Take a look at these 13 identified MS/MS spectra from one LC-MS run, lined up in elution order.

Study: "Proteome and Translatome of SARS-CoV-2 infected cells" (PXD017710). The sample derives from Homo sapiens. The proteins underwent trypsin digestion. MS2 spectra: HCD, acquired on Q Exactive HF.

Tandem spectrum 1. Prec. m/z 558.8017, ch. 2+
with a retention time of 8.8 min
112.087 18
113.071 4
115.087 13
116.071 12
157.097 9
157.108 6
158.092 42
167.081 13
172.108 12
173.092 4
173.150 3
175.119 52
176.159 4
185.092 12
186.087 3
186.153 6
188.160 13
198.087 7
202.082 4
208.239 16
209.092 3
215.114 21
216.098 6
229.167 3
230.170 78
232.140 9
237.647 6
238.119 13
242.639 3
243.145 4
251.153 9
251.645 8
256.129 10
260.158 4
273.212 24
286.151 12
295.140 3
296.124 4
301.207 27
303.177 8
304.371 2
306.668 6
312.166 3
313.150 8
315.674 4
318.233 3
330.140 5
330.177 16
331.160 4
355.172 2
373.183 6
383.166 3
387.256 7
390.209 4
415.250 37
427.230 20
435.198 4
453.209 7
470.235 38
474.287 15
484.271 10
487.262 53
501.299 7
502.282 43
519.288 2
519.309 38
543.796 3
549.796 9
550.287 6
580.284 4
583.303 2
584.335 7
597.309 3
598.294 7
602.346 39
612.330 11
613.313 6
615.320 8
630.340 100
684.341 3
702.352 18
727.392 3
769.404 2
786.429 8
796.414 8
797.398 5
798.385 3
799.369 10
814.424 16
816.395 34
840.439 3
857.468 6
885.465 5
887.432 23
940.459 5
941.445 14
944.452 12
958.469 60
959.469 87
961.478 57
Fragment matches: b4 630.34, whole tag 230.17, y5 487.26, y1 175.12, b3 502.28, y1-17 158.09, a4 602.35, y5-17 470.24, b2 415.25, y8 816.40, b1 301.21, a1 273.21, y2-17 215.11, immonium R-17 112.09, y7 702.35, b6 814.42, a3 474.29, int PS-18 167.08, int PSA-18 238.12, y3-17 286.15, int PS 185.09, b4-18 612.33, int PSA 256.13, b3-18 484.27, y8-17 799.37, parent-18^2 549.80, int PS-28 157.10, y2 232.14, y3 303.18, y6 615.32, b6-18 796.41, int SQP 313.15, a6 786.43, y6-17 598.29, a2 387.26, int SQ-18 198.09, y1-18 157.11, a7 857.47, y4-17 373.18, parent-17^2 550.29, b4-17 613.31, int SQ 216.10, b6-17 797.40, b7 885.47, int NSQ 330.14, y4 390.21, int NS 202.08, y8-18 798.39, y6-18 597.31, int SQP-18 295.14, b5 727.39, y7-18 684.34
Likeliest peptide: [+229.1629]-ANSQPSAGR
Match probability: 99%
Alternative assignments: none
Calculated mass: 1115.5886 Da
Species: Homo sapiens

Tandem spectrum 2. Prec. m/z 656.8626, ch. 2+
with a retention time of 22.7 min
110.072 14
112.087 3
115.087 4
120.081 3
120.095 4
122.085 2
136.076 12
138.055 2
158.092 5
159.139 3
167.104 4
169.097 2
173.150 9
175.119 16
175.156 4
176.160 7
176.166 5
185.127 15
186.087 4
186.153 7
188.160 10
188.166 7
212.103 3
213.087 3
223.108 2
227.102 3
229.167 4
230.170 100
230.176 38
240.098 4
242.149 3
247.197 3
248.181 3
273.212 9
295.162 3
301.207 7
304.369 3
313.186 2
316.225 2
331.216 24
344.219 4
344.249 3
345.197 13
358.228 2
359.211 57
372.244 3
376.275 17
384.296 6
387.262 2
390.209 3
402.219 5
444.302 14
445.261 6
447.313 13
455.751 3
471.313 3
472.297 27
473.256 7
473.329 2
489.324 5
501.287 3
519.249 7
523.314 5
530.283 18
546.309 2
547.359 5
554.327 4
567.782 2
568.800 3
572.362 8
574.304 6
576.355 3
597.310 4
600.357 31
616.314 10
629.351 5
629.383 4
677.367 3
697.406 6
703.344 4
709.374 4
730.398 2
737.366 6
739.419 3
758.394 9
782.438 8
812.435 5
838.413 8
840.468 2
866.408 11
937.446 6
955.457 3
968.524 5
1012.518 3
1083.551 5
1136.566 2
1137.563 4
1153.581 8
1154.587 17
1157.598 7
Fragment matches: whole tag 230.17, y1 376.28, y2 447.31, immonium Y 136.08, b6 866.41, b4 616.31, a1 273.21, a6 838.41, b1 301.21, y4 697.41, b7 937.45, y5 812.44, b5 703.34, b3 501.29, y7 1012.52, a2 344.25, b2 372.24
Likeliest peptide: [+229.1629]-AAEDSYAK[+229.1629]
Match probability: 90%
Alternative assignments: none
Calculated mass: 1311.7076 Da
Species: Homo sapiens

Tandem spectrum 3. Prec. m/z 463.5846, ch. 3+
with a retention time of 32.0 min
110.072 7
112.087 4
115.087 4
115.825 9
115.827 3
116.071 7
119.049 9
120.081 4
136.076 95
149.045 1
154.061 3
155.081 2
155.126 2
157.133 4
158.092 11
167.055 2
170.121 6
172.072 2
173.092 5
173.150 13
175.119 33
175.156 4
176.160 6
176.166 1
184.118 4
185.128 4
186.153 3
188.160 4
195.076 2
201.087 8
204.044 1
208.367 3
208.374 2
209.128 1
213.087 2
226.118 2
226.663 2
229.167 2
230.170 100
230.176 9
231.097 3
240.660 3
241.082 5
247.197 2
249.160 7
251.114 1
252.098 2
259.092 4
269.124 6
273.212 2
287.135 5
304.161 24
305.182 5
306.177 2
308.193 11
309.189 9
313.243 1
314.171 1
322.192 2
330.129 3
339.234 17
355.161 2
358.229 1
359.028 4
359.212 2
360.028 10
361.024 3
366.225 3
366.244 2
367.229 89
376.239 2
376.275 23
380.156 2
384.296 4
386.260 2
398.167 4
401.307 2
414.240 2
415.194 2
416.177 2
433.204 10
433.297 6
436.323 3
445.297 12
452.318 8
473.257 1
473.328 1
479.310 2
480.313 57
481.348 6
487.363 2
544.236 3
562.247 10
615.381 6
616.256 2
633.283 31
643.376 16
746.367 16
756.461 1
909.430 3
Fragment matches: whole tag 230.17, immonium Y 136.08, b1 367.23, b2 480.31, y1 175.12, y5 633.28, y2 304.16, a1 339.23, y6 746.37, b3 643.38, y1-17 158.09, y3 433.20, y4 562.25, int AE 201.09, a2 452.32, immonium H 110.07, a3 615.38, y2-17 287.14, int EE-18 241.08, int AE-28 173.09, int LA 185.13, int EE 259.09, b1^2 184.12, immonium R-17 112.09, int LA-28 157.13, y4-18 544.24, y7 909.43, int EE-28 231.10, int AEE 330.13, b2^2 240.66, y3-18 415.19, b3^2 322.19, y3-17 416.18, y5-17 616.26, b4 756.46, int LAE 314.17
Likeliest peptide: [+229.1629]-HLYLAEEER
Match probability: 99%
Alternative assignments: none
Calculated mass: 1387.7299 Da
Species: Homo sapiens

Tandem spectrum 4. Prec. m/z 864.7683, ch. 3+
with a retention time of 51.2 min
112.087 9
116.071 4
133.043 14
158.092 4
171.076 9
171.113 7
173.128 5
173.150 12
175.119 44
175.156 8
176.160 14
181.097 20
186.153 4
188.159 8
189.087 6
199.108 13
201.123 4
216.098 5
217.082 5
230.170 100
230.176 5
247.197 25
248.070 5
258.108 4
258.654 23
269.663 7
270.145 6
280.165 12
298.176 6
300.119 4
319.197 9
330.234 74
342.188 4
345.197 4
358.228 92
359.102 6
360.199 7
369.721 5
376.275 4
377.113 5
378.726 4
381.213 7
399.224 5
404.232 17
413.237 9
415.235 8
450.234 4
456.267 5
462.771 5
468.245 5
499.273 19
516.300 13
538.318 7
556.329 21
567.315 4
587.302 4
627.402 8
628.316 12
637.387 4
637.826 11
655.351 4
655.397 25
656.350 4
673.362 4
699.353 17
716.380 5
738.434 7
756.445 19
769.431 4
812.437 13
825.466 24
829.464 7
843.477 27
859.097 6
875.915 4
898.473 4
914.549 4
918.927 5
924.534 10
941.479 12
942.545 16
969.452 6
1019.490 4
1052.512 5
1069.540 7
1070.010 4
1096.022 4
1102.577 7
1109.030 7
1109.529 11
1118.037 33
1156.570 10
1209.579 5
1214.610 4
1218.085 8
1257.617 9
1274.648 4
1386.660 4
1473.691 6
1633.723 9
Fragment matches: whole tag 230.17, b1 358.23, a1 330.23, y1 175.12, y20^2 1118.04, b6 843.48, b4 655.40, b6-18 825.47, y4^2 258.65, b3 556.33, int PT-18 181.10, y4-17 499.27, b5 756.45, y6-17 699.35, b7 942.55, immonium C(cam) 133.04, y7-17 812.44, int PT 199.11, y4 516.30, y8-17 941.48, int PTV-18 280.17, y5-17 628.32, y11^2 637.83, y20-17^2 1109.53, b7-18 924.53, y10-17 1156.57, y11-17 1257.62, int TS-18 171.08, immonium R-17 112.09, y14-17 1633.72, y7^2 415.24, a4 627.40, int PT-28 171.11, b3-18 538.32, y9-17 1069.54, b5-18 738.43, b8 1102.58, y7 829.46, y20-18^2 1109.03, y13-17 1473.69, parent-17^3 859.10, int C[+57.0215]SE-18 359.10, int PTV 298.18, int TS 189.09, y17^2 969.45, y16^2 918.93, int SE 217.08, int PTVT 399.22, int C[+57.0215]S 248.07, int TV-28 173.13, int SQ 216.10, int C[+57.0215]SE 377.11, y6 716.38, b4-18 637.39, y1-17 158.09, int TV 201.12, y10^2 587.30, a7 914.55, int QE 258.11, y11 1274.65, y12-17 1386.66, int GQR 342.19
Likeliest peptide: [+229.1629]-QPTVTSVC[+57.0215]SETSQELAEGQRR
Match probability: 99%
Alternative assignments: none
Calculated mass: 2591.2812 Da
Species: Homo sapiens

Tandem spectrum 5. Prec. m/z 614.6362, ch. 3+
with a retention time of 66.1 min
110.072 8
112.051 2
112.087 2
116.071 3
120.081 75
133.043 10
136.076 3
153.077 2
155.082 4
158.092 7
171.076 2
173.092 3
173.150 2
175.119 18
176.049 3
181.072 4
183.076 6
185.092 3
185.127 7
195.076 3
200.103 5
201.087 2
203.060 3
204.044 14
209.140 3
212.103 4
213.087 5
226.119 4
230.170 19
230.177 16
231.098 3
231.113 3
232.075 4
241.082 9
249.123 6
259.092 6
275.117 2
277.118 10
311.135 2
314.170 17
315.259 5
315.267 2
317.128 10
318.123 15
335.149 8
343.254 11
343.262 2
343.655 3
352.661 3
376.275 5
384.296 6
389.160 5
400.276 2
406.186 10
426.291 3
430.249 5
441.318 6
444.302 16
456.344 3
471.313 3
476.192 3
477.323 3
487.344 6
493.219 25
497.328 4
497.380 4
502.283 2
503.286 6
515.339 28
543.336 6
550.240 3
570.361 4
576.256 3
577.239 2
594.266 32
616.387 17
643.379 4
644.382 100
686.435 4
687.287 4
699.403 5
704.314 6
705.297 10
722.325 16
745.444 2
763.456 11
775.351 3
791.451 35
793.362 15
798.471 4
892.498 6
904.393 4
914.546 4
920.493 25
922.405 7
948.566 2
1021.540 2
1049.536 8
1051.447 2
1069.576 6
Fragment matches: b4 644.38, immonium F 120.08, b5 791.45, y5 594.27, b3 515.34, b6 920.49, y4 493.22, whole tag 230.17, y1 175.12, a4 616.39, y6 722.33, b2 444.30, y7 793.36, y2-17 318.12, b1 343.25, a5 763.46, int EF 277.12, y6-17 705.30, y3 406.19, immonium C(cam) 133.04, int EE-18 241.08, b7 1049.54, y2 335.15, y8 922.41, y1-17 158.09, int EE 259.09, a6 892.50, int EF-28 249.12, y6-18 704.31, int AE-18 183.08, a3 487.34, int AQ 200.10, a1 315.26, y3-17 389.16, int TA-18 155.08, int AC[+57.0215] 232.08, y8-18 904.39, b3-18 497.33, y7-18 775.35, b2-18 426.29, y6-18^2 352.66, y4-17 476.19, y5-18 576.26, int TA 173.09, int EE-28 231.10, immonium R-17 112.09, int AE 201.09, a7 1021.54, y9 1051.45, y5-17 577.24
Likeliest peptide: [+229.1629]-LTAEFEEAQTSAC[+57.0215]R
Match probability: 99%
Alternative assignments: none
Calculated mass: 1840.8828 Da
Species: Homo sapiens

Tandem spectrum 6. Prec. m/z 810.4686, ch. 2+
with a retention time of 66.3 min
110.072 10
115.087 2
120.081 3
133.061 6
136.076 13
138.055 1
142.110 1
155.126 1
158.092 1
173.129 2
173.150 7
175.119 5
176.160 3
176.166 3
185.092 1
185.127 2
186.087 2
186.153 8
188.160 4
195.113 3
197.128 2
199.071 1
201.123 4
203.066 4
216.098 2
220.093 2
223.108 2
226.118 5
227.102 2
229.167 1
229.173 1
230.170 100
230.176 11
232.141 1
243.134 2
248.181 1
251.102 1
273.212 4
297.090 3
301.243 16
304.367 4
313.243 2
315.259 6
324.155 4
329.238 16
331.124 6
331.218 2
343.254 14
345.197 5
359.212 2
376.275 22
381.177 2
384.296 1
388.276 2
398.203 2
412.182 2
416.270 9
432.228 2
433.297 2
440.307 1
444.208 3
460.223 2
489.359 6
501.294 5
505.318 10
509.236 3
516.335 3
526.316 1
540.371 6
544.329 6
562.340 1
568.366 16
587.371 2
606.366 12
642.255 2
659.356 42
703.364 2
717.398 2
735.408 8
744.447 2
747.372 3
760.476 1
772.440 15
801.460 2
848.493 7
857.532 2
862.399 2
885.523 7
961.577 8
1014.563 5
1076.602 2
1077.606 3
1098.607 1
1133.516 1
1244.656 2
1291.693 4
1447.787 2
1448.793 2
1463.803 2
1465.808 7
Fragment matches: whole tag 230.17, b4 659.36, y1 376.28, b1 329.24, a1 301.24, b5 772.44, y3 606.37, y2 505.32, b2 416.27, y4 735.41, y6 961.58, b6 885.52, y5 848.49, int SQD 331.12, b3 544.33, b7 1014.56, y9 1291.69, a3 516.34, int SQDL 444.21, a5 744.45, a2 388.28, a6 857.53, b9 1244.66, parent-18^2 801.46, y4-18 717.40, y7 1076.60, b3-18 526.32
Likeliest peptide: [+229.1629]-VSQDLIETEK[+229.1629]
Match probability: 99%
Alternative assignments: none
Calculated mass: 1618.9183 Da
Species: Homo sapiens

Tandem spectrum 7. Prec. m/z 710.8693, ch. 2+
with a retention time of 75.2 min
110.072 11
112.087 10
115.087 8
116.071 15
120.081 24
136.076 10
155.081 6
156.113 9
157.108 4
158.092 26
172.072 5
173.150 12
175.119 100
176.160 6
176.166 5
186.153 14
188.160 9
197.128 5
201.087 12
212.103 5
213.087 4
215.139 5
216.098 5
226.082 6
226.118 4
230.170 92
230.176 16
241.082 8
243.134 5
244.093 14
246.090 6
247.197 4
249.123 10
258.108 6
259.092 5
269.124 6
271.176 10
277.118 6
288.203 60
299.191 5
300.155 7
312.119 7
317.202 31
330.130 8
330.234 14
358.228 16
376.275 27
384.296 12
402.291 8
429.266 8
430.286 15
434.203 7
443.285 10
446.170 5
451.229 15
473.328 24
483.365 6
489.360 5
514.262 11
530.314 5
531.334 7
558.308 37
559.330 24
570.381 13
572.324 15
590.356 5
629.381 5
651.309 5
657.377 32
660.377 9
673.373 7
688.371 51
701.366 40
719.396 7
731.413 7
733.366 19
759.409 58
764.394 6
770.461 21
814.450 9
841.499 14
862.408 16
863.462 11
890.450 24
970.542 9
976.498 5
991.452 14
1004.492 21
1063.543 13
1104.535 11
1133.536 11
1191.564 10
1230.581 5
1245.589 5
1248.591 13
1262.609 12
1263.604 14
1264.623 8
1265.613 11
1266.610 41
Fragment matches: y1 175.12, whole tag 230.17, y2 288.20, b5 759.41, b4 688.37, b1 317.20, y1-17 158.09, b6 890.45, b3 559.33, b7 1004.49, y6 733.37, y7 862.41, b2 430.29, y8 991.45, y9 1104.54, b8 1133.54, y4-17 514.26, immonium R-17 112.09, y2-17 271.18, a4 660.38, a2 402.29, int EEA 330.13, a5 731.41, int EEA-18 312.12, a3 531.33, int EAMN 446.17, a7 976.50, y1-18 157.11
Likeliest peptide: [+229.1629]-SIEEAMNEIR
Match probability: 99%
Alternative assignments: none
Calculated mass: 1419.7231 Da
Species: Homo sapiens

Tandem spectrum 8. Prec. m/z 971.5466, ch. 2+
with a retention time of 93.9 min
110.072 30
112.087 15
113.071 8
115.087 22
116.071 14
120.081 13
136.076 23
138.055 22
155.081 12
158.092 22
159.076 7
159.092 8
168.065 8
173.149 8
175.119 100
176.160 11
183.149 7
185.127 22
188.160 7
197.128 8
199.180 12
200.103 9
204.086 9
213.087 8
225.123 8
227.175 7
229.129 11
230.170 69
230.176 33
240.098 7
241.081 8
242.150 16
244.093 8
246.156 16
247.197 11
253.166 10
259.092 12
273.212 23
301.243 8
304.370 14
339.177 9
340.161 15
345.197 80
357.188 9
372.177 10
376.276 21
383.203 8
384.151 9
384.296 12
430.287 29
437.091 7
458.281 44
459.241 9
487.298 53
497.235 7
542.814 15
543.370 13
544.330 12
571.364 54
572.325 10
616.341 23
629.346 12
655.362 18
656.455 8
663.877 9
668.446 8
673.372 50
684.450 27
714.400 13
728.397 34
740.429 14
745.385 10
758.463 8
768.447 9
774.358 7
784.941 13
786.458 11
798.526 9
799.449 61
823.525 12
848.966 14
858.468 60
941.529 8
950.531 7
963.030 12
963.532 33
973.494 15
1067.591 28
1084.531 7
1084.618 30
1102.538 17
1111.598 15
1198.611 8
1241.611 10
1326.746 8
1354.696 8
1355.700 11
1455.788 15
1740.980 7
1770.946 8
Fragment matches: y1 175.12, b1 345.20, whole tag 230.17, y13^2 799.45, y7 858.47, b3 571.36, y4 487.30, b2 458.28, b10^2 728.40, b7 1084.62, a2 430.29, b7-17 1067.59, b4 684.45, y5 616.34, y1-17 158.09, b9-17^2 655.36, y9 1102.54, y2 246.16, int LQ 242.15, immonium R-17 112.09, b7^2 542.81, y8 973.49, b10 1455.79, b12^2 848.97, b11^2 784.94, a3 543.37, int II-28 199.18, int EE 259.09, parent-17^2 963.03, b5-17 823.53, y11-17 13C 1355.70, y2-17 229.13, y10-17 1241.61, y6 745.39, int LEE 372.18, y3-17 357.19, b9^2 663.88, int QA 200.10, b9 1326.75, y11-17 1354.70, a4 656.46, int EE-18 241.08, y9-18 1084.53, int II 227.18
Likeliest peptide: [+229.1629]-DIILREDLEELQAR
Match probability: 99%
Alternative assignments: none
Calculated mass: 1941.0734 Da
Species: Homo sapiens

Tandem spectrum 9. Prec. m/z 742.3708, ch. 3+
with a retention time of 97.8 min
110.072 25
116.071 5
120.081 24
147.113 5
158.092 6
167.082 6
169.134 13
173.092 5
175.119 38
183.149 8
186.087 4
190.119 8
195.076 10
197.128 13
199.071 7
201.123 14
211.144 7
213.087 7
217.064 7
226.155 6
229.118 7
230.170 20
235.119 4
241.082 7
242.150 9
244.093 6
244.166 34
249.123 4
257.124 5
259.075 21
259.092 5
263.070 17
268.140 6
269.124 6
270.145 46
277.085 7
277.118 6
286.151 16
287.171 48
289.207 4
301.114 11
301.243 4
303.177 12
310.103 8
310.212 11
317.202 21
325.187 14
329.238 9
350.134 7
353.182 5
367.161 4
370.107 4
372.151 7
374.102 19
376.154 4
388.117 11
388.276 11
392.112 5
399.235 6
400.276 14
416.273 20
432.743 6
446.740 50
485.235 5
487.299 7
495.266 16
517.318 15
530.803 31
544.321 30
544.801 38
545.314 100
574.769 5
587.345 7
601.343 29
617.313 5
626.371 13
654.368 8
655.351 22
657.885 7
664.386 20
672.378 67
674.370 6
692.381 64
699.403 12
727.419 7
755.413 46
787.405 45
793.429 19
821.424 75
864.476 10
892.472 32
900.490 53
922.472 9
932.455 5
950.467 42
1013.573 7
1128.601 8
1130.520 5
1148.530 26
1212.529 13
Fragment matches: b3 545.31, b5 821.42, y6 672.38, b4 692.38, y8 900.49, y7 787.41, b6 950.47, y1 175.12, y5 544.32, b8-64 1148.53, immonium F 120.08, y6-17 655.35, b1 317.20, int EM[+15.9949]-18 259.08, b2 416.27, whole tag 230.17, a4 664.39, int EM[+15.9949]D-18 374.10, a5 793.43, int M[+15.9949]D 263.07, y2-17 286.15, a3 517.32, int VE-28 201.12, b8 1212.53, y2 303.18, a2 388.28, int DQG 301.11, int LQ 242.15, a6 922.47, y10 1128.60, int EM[+15.9949] 277.09, int DQGA 372.15, y4 487.30, y9 1013.57, int VE 229.12, int EE-18 241.08, int EF 277.12, y1-17 158.09, b4-18 674.37, y3-17 399.24, int DQ 244.09, int EE 259.09, b6-18 932.46, int QGA 257.12, int EM[+15.9949]D 392.11, int M[+15.9949]DI 376.15, a1 289.21, int QG 186.09, int EF-28 249.12
Likeliest peptide: [+229.1629]-SVEFEEM[+15.9949]DILDQGALQR
Match probability: 99%
Alternative assignments: none
Calculated mass: 2224.0885 Da
Species: Homo sapiens

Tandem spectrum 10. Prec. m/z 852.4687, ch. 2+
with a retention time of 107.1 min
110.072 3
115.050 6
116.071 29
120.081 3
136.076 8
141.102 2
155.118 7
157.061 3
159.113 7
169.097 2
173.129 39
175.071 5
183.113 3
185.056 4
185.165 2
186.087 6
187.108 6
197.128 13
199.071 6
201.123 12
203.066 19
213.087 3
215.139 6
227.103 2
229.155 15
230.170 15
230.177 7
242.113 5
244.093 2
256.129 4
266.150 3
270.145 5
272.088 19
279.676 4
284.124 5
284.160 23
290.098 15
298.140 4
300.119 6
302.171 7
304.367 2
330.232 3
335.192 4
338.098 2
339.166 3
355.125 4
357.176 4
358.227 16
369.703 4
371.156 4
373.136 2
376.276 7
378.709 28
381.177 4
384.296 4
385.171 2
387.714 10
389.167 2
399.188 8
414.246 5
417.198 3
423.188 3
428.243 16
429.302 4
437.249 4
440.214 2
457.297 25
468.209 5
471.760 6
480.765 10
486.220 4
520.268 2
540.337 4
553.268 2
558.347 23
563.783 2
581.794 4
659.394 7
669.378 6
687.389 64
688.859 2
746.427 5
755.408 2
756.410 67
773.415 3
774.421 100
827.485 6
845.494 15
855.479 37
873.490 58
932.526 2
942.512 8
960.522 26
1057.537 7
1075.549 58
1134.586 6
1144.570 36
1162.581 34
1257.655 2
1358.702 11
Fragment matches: b5 774.42, b5-18 756.41, b4 687.39, b8 1075.55, b6 873.49, int VT-28 173.13, b6-18 855.48, b9-18 1144.57, b9 1162.58, y1 116.07, b7 960.52, b2 457.30, int SIT-18 284.16, b3 558.35, int SD 203.07, int SDS-18 272.09, b1 358.23, y2 229.16, whole tag 230.17, a6 845.49, int SDS 290.10, int IT-18 197.13, int VT 201.12, b11-18 1358.70, b7-18 942.51, b8-18 1057.54, a4 659.39, int SV-28 159.11, int SIT 302.17, b4-18 669.38, int SV 187.11, a9 1134.59, int IT 215.14, int SD-28 175.07, a5 746.43, a2 429.30, b3-18 540.34, int SD-18 185.06, int VT-18 183.11, int VTES 417.20, a1 330.23, a7 932.53, int SVSD 389.17, int SV-18 169.10, b10-18 1257.66
Likeliest peptide: [+229.1629]-QVTESVSDSITVLP
Match probability: 99%
Alternative assignments: none
Calculated mass: 1702.9192 Da
Species: Homo sapiens

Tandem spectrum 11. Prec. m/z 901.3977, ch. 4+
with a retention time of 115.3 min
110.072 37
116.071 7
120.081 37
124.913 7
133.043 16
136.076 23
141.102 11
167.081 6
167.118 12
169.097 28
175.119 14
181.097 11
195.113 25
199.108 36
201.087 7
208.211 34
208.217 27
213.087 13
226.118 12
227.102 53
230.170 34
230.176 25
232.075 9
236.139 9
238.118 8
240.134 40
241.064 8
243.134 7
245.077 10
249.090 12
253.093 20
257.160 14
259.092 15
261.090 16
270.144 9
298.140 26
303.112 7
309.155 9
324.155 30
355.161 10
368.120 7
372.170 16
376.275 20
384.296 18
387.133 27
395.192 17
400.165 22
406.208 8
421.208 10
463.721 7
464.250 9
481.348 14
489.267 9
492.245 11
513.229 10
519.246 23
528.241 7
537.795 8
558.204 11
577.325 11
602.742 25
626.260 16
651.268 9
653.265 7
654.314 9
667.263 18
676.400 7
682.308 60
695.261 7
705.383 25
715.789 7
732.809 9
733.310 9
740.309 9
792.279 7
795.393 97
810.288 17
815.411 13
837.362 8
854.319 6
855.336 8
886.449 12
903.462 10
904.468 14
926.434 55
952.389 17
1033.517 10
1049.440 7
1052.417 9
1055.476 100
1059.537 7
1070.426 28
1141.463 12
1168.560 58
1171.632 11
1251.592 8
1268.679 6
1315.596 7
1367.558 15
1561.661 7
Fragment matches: b6 1055.48, b4 795.39, b3 682.31, b7 1168.56, b5 926.43, int PAA 240.13, immonium H 110.07, whole tag 230.17, int PEP 324.16, y9 1070.43, int C[+57.0215]PE 387.13, int PEA 298.14, b2 519.25, immonium Y 136.08, int PAAC[+57.0215] 400.17, int PPEA 395.19, immonium C(cam) 133.04, int PAAC[+57.0215]PE 626.26, y12 1367.56, y10 1141.46, int PPPEA 492.25, int PTEDD 558.20, y4 513.23, int PEPP 421.21, a3 654.31, y13^2 13C 733.31, y13^2 732.81, y9-18 1052.42, int TPA 270.14, b8-64 1251.59, b8 1315.60, int PTEDDH 695.26, int DDH 368.12, y2-18 243.13, int AAC[+57.0215] 303.11, y14 1561.66, y7-18 854.32
Likeliest peptide: [+229.1629]-C[+57.0215]EYLMELM[+15.9949]TPAAC[+57.0215]PEPPPEAPTEDDHDEL
Match probability: 90%
Alternative assignments: none
Calculated mass: 3601.5448 Da
Species: Homo sapiens

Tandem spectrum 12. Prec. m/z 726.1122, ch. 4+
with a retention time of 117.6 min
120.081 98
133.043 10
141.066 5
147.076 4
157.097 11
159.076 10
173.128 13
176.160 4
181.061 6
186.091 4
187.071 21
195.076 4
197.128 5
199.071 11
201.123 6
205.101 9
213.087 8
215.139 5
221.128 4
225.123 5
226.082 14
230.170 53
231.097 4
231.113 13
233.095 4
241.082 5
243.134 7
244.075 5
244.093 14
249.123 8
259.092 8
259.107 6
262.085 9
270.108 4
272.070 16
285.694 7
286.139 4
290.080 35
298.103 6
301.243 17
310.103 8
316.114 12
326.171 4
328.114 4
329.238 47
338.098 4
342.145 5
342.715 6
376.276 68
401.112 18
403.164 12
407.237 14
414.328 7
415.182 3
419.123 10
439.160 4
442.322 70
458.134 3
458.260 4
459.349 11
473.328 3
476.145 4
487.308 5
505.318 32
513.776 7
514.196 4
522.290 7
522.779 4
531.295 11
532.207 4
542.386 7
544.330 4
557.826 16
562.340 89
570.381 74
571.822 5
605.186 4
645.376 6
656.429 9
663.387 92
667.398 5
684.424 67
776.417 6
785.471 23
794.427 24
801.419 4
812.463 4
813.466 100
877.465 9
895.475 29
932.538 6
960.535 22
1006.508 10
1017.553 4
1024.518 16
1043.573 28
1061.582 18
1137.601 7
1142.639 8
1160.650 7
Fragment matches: b5 813.47, immonium F 120.08, y4 663.39, y3 562.34, b3 570.38, b2 442.32, y1 376.28, b4 684.42, whole tag 230.17, b1 329.24, int EC[+57.0215] 290.08, y2 505.32, y6 895.48, b7-18 1043.57, y5 794.43, a5 785.47, b6 960.54, int GE 187.07, b7 1061.58, int EEC[+57.0215]-18 401.11, a1 301.24, y7 1024.52, int EC[+57.0215]-18 272.07, int NE-18 226.08, int NE 244.09, int TV-28 173.13, int FT-18 231.11, int C[+57.0215]EL 403.16, int GEE 316.11, int VG 157.10, int EEC[+57.0215] 419.12, immonium C(cam) 133.04, y7-18 1006.51, int TG 159.08, int TM-28 205.10, a4 656.43, int EC[+57.0215]-28 262.09, y6-18 877.47, int EE 259.09, b8-18 1142.64, int FT 249.12, int ET-18 213.09, a2 414.33, int EL 243.13, a3 542.39, y8 1137.60, b8 1160.65, int GEE-18 298.10, y4-18 645.38, a6 932.54, int TV 201.12, y5-18 776.42, int EE-18 241.08, int EL-28 215.14, int EL-18 225.12, y2-18 487.31, b4-17 667.40, int TG-18 141.07, int EC[+57.0215]EL 532.21, int TM 233.10, int GEEC[+57.0215] 476.15, y3-18 544.33, int FT-28 221.13, int ET 231.10, int VGE 286.14, int VGEE 415.18
Likeliest peptide: [+229.1629]-VIQNEFTVGEEC[+57.0215]ELETMTGEK[+229.1629]
Match probability: 99%
Alternative assignments: none
Calculated mass: 2900.4189 Da

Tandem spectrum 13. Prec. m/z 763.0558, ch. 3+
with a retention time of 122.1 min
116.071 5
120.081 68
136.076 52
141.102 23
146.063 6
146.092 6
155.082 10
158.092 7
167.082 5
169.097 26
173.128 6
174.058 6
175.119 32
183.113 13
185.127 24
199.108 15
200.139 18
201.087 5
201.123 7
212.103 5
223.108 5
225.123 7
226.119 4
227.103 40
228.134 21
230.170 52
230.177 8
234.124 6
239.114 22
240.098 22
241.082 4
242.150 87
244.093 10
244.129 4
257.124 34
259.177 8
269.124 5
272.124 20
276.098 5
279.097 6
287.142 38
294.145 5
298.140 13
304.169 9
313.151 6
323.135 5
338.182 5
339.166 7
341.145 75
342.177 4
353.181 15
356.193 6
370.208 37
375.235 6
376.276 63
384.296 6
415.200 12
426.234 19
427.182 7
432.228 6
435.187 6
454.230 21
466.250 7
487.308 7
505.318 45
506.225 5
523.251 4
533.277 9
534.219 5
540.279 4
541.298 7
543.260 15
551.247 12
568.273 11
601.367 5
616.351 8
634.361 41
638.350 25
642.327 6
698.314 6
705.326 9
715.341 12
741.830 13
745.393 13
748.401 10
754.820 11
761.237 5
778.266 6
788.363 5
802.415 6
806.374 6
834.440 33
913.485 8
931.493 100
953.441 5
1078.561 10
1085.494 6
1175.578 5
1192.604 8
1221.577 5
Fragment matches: y6 931.49, int PEN 341.15, immonium F 120.08, y1 376.28, whole tag 230.17, y2 505.32, y3 634.36, b2 287.14, int LQQ 370.21, y5 834.44, int QVPE 454.23, b4 543.26, int PAE 298.14, y4-18 745.39, b3 415.20, int PENINF 715.34, int PENIN 568.27, y7 1078.56, y8 1192.60, y3-18 616.35, y6-18 913.49, y2-18 487.31, y6^2 466.25, int PAEE 427.18, b1 174.06, b5 642.33, int QQV 356.19, a1 146.06, int PEN-18 323.14, y8-17 1175.58, int NIN 342.18
Likeliest peptide: [+42.0106]-MLQQVPENINFPAEEEK[+229.1629]
Match probability: 99%
Alternative assignments: none
Calculated mass: 2286.1405 Da
Species: Homo sapiens